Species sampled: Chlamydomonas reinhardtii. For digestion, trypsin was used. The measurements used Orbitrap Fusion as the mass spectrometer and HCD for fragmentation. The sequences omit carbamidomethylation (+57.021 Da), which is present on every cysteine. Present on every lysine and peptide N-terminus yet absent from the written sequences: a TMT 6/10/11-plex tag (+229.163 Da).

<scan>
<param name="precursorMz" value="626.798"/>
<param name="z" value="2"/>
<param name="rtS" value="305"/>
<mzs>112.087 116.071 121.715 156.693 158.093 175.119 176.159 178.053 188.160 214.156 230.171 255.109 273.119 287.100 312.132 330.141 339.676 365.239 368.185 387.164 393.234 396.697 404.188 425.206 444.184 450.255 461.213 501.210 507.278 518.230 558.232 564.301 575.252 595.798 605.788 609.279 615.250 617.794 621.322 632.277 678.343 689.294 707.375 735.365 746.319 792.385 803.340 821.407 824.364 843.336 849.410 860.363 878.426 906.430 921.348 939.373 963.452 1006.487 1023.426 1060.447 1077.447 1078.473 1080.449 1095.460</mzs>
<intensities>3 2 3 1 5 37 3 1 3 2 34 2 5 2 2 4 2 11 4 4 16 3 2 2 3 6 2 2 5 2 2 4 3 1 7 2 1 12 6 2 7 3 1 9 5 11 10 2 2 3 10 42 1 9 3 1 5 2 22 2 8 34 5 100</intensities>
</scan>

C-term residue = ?
Arginine (R)

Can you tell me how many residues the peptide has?
13 residues long.

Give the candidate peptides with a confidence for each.
YGGGGGGGGGGDR [99%]

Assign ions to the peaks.
175.119: y1, 404.188: y4, 461.213: y5, 518.230: y6, 575.252: y7, 632.277: y8, 689.294: y9, 746.319: y10, 803.340: y11, 860.363: y12, 393.234: b1, 450.255: b2, 507.278: b3, 564.301: b4, 621.322: b5, 678.343: b6, 735.365: b7, 792.385: b8, 849.410: b9, 906.430: b10, 963.452: b11, 1078.473: b12, 158.093: y1-NH3, 273.119: y2-NH3, 330.141: y3-NH3, 387.164: y4-NH3, 444.184: y5-NH3, 501.210: y6-NH3, 558.232: y7-NH3, 615.250: y8-NH3, 843.336: y12-NH3, 365.239: a1, 821.407: a9, 617.794: precursor-H2O++, 287.100: internal GGGD, 112.087: imm R-NH3, 230.171: intact tag

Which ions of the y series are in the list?
y1, y4, y5, y6, y7, y8, y9, y10, y11 and y12.

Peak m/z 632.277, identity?
m/z 632.277, ion y8, the last 8 residues (GGGGGGDR), charge 1+.

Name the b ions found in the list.
b1, b2, b3, b4, b5, b6, b7, b8, b9, b10, b11 and b12.

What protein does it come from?
RRM domain-containing protein (CHLRE_06g278239v5, A8J8W6), residues 19 to 31.